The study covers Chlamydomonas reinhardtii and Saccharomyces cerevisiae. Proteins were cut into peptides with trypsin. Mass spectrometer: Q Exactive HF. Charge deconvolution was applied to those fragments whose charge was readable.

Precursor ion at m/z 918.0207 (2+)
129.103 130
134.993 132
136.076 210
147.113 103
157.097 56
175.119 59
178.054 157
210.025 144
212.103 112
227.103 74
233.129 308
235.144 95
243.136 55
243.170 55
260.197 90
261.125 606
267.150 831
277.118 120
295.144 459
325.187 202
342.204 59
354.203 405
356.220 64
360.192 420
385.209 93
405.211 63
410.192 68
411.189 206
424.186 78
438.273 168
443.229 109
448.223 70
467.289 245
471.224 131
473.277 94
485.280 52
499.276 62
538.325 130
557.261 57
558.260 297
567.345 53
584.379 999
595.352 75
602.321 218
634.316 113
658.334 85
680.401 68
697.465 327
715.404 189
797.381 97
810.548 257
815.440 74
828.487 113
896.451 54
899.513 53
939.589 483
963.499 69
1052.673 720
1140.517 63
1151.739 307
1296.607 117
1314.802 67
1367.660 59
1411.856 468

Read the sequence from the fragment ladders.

Precursor m/z = 918.0207, charge = 2+, neutral mass = 1834.027 Da.

y ladder, starting at 19.018 for water plus a proton, read from the C-terminus:
y1 147.113: +128.095 = K
y2 260.197: +113.084 = L/I
y? 584.379: +324.182 = residues left unassigned
y? 697.465: +113.086 = L/I
y? 810.548: +113.083 = L/I
y? 939.589: +129.041 = E
y? 1052.673: +113.084 = L/I
y? 1151.739: +99.066 = V
y? 1314.802: +163.063 = Y
y? 1411.856: +97.054 = P
The gap from the last y ion to the whole peptide (MH+) is 423.18, which corresponds to residues left unassigned

With a proton (1.007) as the starting point, the b ladder from the N-terminus reads:
b2 295.144: +294.137 = a mass that would fit F + F
b3 424.186: +129.042 = E
b? 896.451: +472.265 = residues left unassigned

Together the steps give (294.137 Da)EPYVLELL(324.182 Da)LK, with each open stretch written as its mass. Any L could be I.

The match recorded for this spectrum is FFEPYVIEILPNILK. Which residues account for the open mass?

294.137 = FF (calculated 294.137)
324.182 = PNI (calculated 324.180)
Calculated mass 1834.028 Da; observed 1834.027 Da.

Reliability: 0.99
Fragment annotation: 147.113 is y1, 260.197 is y2, 584.379 is y5, 697.465 is y6, 810.548 is y7, 939.589 is y8, 1052.673 is y9, 1151.739 is y10, 1314.802 is y11, 1411.856 is y12, 295.144 is b2, 424.186 is b3, 896.451 is b7, 129.103 is y1-18, 243.170 is y2-17, 567.345 is y5-17, 267.150 is a2, 212.103 is internal PN, 227.103 is internal EP, 233.129 is internal PY-28, 243.136 is internal IE, 261.125 is internal PY, 277.118 is internal FE, 325.187 is internal LPN, 342.204 is internal VIE, 356.220 is internal IEI, 360.192 is internal PYV, 438.273 is internal ILPN, 473.277 is internal PYVI, 602.321 is internal PYVIE, 715.404 is internal PYVIEI, 136.076 is immonium Y